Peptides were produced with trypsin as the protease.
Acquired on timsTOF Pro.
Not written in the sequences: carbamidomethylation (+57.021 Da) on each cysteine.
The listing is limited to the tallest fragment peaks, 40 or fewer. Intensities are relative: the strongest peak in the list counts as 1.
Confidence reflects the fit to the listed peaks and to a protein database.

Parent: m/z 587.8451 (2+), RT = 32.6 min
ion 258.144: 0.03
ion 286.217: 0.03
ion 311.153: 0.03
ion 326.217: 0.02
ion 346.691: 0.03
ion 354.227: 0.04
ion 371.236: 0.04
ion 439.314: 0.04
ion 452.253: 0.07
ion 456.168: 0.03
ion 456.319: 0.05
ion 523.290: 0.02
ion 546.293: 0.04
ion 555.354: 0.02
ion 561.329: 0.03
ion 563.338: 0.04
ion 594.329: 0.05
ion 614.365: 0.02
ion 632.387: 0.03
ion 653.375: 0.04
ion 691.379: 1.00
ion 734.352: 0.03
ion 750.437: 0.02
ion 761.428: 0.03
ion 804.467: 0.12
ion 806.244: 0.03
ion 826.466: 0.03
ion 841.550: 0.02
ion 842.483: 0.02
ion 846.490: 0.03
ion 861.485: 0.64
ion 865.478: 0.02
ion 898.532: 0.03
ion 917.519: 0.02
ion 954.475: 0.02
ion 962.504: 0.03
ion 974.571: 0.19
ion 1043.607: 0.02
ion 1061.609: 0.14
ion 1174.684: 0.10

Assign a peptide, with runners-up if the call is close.
LSLGLPAAASFK
Confidence in the match: 0.99
Other candidates: none found

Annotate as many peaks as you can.
y4 (452.253), y5 (523.290), y6 (594.329), y7 (691.379), y8 (804.467), y9 (861.485), y10 (974.571), y11 (1061.609), b4 (371.236), a3 (286.217), precursor (1174.684), int. SLG (258.144)

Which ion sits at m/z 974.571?
m/z 974.571: y10, the last 10 residues (LGLPAAASFK), charge 1+.

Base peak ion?
m/z 691.379 is y7: the last 7 residues (PAAASFK), charge 1+.

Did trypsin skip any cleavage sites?
Zero.